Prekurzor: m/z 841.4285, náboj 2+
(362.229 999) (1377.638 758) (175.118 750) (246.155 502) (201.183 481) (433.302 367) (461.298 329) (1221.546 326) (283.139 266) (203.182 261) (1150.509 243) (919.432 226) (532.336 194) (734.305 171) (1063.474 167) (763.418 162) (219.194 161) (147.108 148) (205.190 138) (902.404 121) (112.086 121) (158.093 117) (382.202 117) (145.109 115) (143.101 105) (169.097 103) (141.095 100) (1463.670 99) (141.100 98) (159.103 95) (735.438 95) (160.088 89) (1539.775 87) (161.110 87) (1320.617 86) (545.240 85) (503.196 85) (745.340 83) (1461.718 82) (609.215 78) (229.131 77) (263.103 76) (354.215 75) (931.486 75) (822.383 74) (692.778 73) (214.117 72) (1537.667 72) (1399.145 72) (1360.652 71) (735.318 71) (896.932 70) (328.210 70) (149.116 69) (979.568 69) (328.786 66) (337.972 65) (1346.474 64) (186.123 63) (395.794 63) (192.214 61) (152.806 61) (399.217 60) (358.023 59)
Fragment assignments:
175.118,y1
246.155,y2
822.383,y7
919.432,y8
1063.474,y10
1150.509,y11
1221.546,y12
1320.617,y13
362.229,b1
461.298,b2
532.336,b3
763.418,b6
158.093,y1-17
229.131,y2-17
734.305,y6-17
902.404,y8-17
433.302,a2
141.100,int. PA-28
169.097,int. PA
186.123,int. NV-28
214.117,int. NV
263.103,int. VM[Dioxidation]
283.139,int. PAN
112.086,imm(R-17)
Candidate peptides:
* [iTRAQ8plex]-GVASGSPANVM[Dioxidation]EAR, 0.85
Modified residues: an iTRAQ 8-plex tag on the N-terminus and dioxidation on M11; Molecular formula: C61[13C]7H116N21[15N]O25S; Precursor error: +1.0 ppm; Share of listed intensity explained: 55%; Backbone bonds with an ion: 8 of 13; Observed mass: 1680.842 Da; Residues the ladder does not order: G5-S6, A8-E12

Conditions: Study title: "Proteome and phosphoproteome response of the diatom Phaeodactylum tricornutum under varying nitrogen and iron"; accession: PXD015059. Species: Phaeodactylum tricornutum. Peptides were produced with trypsin as the protease. Measurements were performed with LTQ Orbitrap Velos as the instrument.